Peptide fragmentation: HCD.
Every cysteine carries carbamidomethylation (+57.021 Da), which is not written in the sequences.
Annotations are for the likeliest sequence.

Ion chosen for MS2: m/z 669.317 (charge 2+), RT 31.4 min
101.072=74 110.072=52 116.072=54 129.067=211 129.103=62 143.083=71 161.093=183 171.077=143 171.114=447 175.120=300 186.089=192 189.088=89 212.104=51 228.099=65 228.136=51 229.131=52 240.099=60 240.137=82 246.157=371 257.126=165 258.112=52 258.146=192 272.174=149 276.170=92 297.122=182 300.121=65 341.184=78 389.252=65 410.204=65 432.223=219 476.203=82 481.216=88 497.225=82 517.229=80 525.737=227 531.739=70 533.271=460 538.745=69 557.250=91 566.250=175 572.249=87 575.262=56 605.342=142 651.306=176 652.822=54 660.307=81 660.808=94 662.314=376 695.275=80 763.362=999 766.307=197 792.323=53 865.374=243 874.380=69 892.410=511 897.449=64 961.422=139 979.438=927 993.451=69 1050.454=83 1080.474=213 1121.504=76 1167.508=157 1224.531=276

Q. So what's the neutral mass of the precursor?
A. 1336.619 Da, the result of (m/z minus 1.00728) times 2.

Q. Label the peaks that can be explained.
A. 175.120 (y1), 246.157 (y2), 432.223 (y4), 533.271 (y5), 662.314 (y6), 763.362 (y7), 892.410 (y8), 979.438 (y9), 1167.508 (y11), 1224.531 (y12), 171.114 (b2), 258.146 (b3), 229.131 (y2-NH3), 961.422 (y9-H2O), 481.216 (y9-H2O++), 531.739 (y10-H2O++), 240.137 (b3-H2O), 341.184 (b4-H2O), 660.307 (precursor-H2O++), 660.808 (precursor-NH3++), 161.093 (int ST-CO), 171.077 (int ST-H2O), 189.088 (int ST), 240.099 (int GEA-H2O), 258.112 (int GEA)

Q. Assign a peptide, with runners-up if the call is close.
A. LGSTSETETGEAR [99%]

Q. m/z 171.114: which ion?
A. m/z 171.114 = b2; the first 2 residues (LG), charge 1+.

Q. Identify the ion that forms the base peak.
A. The signal at m/z 763.362 corresponds to y7, namely the last 7 residues (TETGEAR), charge 1+.